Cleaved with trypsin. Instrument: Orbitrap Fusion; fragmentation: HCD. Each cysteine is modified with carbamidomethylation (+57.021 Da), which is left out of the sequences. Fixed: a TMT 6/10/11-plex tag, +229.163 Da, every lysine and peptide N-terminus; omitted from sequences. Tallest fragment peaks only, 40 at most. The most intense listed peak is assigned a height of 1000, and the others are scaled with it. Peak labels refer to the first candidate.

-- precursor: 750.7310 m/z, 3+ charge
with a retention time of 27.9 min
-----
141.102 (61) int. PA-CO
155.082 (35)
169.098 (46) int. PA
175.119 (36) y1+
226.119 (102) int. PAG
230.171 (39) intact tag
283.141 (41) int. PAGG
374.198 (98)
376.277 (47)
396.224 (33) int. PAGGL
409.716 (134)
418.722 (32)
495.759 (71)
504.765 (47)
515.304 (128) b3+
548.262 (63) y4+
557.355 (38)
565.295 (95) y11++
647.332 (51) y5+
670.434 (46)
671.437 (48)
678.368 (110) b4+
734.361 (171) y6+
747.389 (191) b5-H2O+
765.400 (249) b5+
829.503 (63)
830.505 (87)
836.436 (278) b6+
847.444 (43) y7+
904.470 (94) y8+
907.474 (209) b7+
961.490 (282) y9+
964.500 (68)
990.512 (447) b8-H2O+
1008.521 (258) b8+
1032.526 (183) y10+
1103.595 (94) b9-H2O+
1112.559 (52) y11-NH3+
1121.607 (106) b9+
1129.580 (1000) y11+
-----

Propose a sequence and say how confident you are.
GLDYSAATLPAGGLSVCVNR (confident, 99%)

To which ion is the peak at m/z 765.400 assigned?
m/z 765.400 corresponds to b5+, i.e. the first 5 residues (GLDYS), charge 1+.

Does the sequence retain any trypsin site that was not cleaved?
No missed sites.

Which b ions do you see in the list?
b3, b4, b5, b6, b7, b8 and b9.

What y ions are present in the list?
y1, y4, y5, y6, y7, y8, y9, y10 and y11.